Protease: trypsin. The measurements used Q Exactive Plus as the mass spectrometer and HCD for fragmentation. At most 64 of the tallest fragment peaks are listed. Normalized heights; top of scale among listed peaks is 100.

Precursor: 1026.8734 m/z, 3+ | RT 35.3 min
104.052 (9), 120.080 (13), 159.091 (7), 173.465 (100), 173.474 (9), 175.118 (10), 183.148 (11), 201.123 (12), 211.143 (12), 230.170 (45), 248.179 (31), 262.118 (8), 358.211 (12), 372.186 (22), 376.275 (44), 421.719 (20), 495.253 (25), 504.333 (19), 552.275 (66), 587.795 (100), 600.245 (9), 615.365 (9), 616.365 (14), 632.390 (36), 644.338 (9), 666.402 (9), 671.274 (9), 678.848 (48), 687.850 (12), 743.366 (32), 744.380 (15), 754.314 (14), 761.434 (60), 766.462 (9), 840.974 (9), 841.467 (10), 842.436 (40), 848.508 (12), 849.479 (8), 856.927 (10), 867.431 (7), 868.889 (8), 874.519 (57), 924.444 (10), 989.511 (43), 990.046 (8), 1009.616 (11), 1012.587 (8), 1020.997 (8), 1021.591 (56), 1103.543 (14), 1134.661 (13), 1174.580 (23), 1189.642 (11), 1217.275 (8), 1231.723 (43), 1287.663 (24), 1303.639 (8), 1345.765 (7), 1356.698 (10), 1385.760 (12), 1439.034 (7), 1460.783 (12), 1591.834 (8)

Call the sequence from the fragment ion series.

The neutral mass is 3077.598 Da for the 3+ precursor at m/z 1026.8734.

For the y series, read from the C-terminus and start from water plus a proton (19.018):
y1 376.275: +357.257 = K(+229.16)
y2 504.333: +128.058 = Q
y3 632.390: +128.057 = Q
y4 761.434: +129.044 = E
y5 874.519: +113.085 = L/I
y6 1021.591: +147.072 = F
y7 1134.661: +113.070 = L/I
y8 1231.723: +97.062 = P
y9 1345.765: +114.042 = N
y10 1460.783: +115.018 = D
y11 1591.834: +131.051 = M
Spacing between the final y ion and MH+: 1486.77 = residues not identified by this step

The b ions, taken from the N-terminus, build up from a proton (1.007):
b 743.366: +742.359 = residues not identified by this step
b 842.436: +99.070 = V
b 989.511: +147.075 = F
b 1103.543: +114.032 = N
b 1174.580: +71.037 = A
b 1287.663: +113.083 = L/I

Across the two ladders, b 1287.663 to the complement of y 1591.834: 200.12 = a gap consistent with L/I + S, or T + V

Partial sequence: [742.359]VFNAL[200.12]MDNPLFLEQQK[TMT6plex]. L = Leu or Ile.

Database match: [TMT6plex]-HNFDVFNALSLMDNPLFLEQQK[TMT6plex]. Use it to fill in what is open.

[TMT6plex]-HNFD accounts for the 742.359 gap (calc. 742.360).
SL accounts for the 200.12 gap (calc. 200.116).
Whole peptide: calculated 3077.605 Da, measured 3077.598.

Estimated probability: 99%
Annotated peaks:
376.28  y1
504.33  y2
632.39  y3
761.43  y4
874.52  y5
1021.59  y6
1134.66  y7
1231.72  y8
616.37  y8^2+
1345.77  y9
1460.78  y10
1591.83  y11
1356.70  y21^2+
743.37  b4
372.19  b4^2+
842.44  b5
421.72  b5^2+
989.51  b6
495.25  b6^2+
1103.54  b7
552.28  b7^2+
1174.58  b8
587.80  b8^2+
1287.66  b9
644.34  b9^2+
687.85  b10^2+
867.43  b13^2+
924.44  b14^2+
615.37  y3-17
678.85  b10-18^2+
1021.00  b16-17^2+
183.15  internal PL-28
201.12  internal LS
211.14  internal PL
262.12  internal NF
358.21  internal PLF
104.05  immonium M
120.08  immonium F
230.17  whole tag